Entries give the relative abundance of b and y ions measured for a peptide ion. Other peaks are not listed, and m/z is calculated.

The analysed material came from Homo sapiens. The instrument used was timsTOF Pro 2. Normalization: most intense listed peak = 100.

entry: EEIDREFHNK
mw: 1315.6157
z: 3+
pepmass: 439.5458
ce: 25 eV
productMz: [261.156, 398.215, 415.717, 473.230, 487.203, 529.773, 585.762, 594.294]
height: [32.5, 37.4, 62.6, 100.0, 63.9, 69.9, 65.0, 34.9]
ion: ["y2", "y3", "y6²⁺", "y7²⁺", "b4", "y8²⁺", "b9²⁺", "y9²⁺"]

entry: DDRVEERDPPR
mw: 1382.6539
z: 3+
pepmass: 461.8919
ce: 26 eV
productMz: [231.061, 272.172, 320.680, 369.224, 385.201, 387.162, 449.723, 450.712, 484.251, 486.231, 499.257, 508.226, 556.752, 605.278, 615.273, 744.316, 900.417]
height: [3.4, 9.9, 12.0, 79.6, 70.9, 21.2, 25.1, 15.2, 13.9, 13.6, 21.5, 100.0, 16.0, 13.6, 33.3, 2.6, 14.9]
ion: ["b2", "y2", "y5²⁺", "y3", "y6²⁺", "b3", "y7²⁺", "b7²⁺", "y4", "b4", "y8²⁺", "b8²⁺", "b9²⁺", "b10²⁺", "b5", "b6", "b7"]

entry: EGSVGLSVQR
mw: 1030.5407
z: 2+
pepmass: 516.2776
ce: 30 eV
productMz: [274.103, 402.246, 430.193, 489.278, 543.277, 602.362, 659.383, 729.378, 758.452, 845.484]
height: [100.0, 15.7, 47.1, 72.9, 61.4, 35.7, 61.4, 64.3, 60.0, 51.4]
ion: ["b3", "y3", "b5", "y4", "b6", "y5", "y6", "b8", "y7", "y8"]

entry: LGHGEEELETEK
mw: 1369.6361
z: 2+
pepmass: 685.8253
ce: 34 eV
productMz: [308.172, 365.193, 377.203, 494.236, 506.246, 619.330, 623.278, 748.372, 752.321, 865.405, 877.415, 994.448, 1006.458, 1063.479, 1095.495, 1257.559]
height: [58.5, 52.1, 41.5, 69.1, 52.1, 29.8, 64.9, 24.5, 100.0, 40.4, 43.6, 11.7, 10.6, 79.8, 10.6, 10.6]
ion: ["b3", "b4", "y3", "b5", "y4", "y5", "b6", "y6", "b7", "b8", "y7", "b9", "y8", "y9", "b10", "y11"]

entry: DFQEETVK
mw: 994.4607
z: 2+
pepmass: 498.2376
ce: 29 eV
productMz: [246.181, 263.103, 347.229, 391.161, 476.271, 520.204, 605.314, 733.373, 750.294, 849.362, 880.441]
height: [31.1, 19.1, 53.6, 18.3, 43.8, 3.7, 86.5, 100.0, 21.0, 9.0, 9.4]
ion: ["y2", "b2", "y3", "b3", "y4", "b4", "y5", "y6", "b6", "b7", "y7"]

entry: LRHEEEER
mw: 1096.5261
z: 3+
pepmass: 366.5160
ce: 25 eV
productMz: [270.192, 333.172, 407.251, 414.678, 433.204, 492.728, 536.294, 562.247, 691.289]
height: [58.7, 73.7, 62.5, 52.5, 38.7, 100.0, 30.0, 16.2, 40.0]
ion: ["b2", "b5²⁺", "b3", "y6²⁺", "y3", "y7²⁺", "b4", "y4", "y5"]

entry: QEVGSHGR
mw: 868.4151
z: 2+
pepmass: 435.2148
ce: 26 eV
productMz: [232.140, 357.177, 369.199, 456.231, 513.253, 612.321, 741.364]
height: [91.2, 40.6, 35.2, 25.3, 78.0, 100.0, 49.4]
ion: ["y2", "b3", "y3", "y4", "y5", "y6", "y7"]

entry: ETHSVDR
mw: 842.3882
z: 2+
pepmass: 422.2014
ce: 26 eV
productMz: [231.098, 290.146, 368.156, 389.214, 476.246, 554.257, 613.305, 669.284, 714.353]
height: [7.2, 7.8, 18.7, 27.8, 100.0, 7.8, 30.9, 3.2, 9.7]
ion: ["b2", "y2", "b3", "y3", "y4", "b5", "y5", "b6", "y6"]

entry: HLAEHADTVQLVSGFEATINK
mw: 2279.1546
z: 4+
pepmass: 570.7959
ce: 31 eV
productMz: [251.150, 261.156, 294.648, 322.187, 330.167, 374.240, 387.680, 438.204, 451.230, 475.287, 487.738, 533.282, 546.325, 551.767, 588.289, 608.309, 659.326, 675.367, 701.360, 774.353, 822.436, 875.401, 879.457, 915.473, 966.489, 974.469, 1102.528]
height: [22.0, 30.5, 60.2, 22.0, 31.3, 52.5, 64.4, 100.0, 38.1, 33.9, 87.3, 28.8, 69.5, 92.4, 8.5, 25.4, 8.5, 22.0, 48.3, 8.5, 8.5, 45.8, 39.8, 8.5, 37.3, 16.9, 39.8]
ion: ["b2", "y2", "b5²⁺", "b3", "b6²⁺", "y3", "b7²⁺", "b8²⁺", "b4", "y4", "b9²⁺", "y10²⁺", "y5", "b10²⁺", "b5", "b11²⁺", "b6", "y6", "b13²⁺", "b7", "y7", "b8", "y8", "y17²⁺", "y9", "b9", "b10"]

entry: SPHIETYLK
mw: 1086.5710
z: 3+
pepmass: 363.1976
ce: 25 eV
productMz: [260.197, 322.151, 327.179, 423.260, 452.250, 524.308, 564.278, 653.350, 665.325, 766.435, 903.493]
height: [100.0, 69.4, 12.2, 24.5, 47.9, 76.5, 47.9, 21.4, 29.6, 29.6, 47.9]
ion: ["y2", "b3", "y5²⁺", "y3", "y7²⁺", "y4", "b5", "y5", "b6", "y6", "y7"]

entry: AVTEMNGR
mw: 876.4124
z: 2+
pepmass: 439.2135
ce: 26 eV
productMz: [232.140, 272.160, 346.183, 401.203, 477.224, 606.266, 703.308, 707.314, 806.383]
height: [13.6, 10.5, 24.3, 8.0, 63.7, 51.9, 2.5, 100.0, 9.6]
ion: ["y2", "b3", "y3", "b4", "y4", "y5", "b7", "y6", "y7"]

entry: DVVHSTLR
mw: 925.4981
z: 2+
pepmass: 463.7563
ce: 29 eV
productMz: [215.103, 389.251, 451.230, 476.283, 538.262, 613.342, 712.410, 811.478]
height: [55.6, 27.5, 19.0, 69.3, 30.2, 100.0, 36.5, 12.2]
ion: ["b2", "y3", "b4", "y4", "b5", "y5", "y6", "y7"]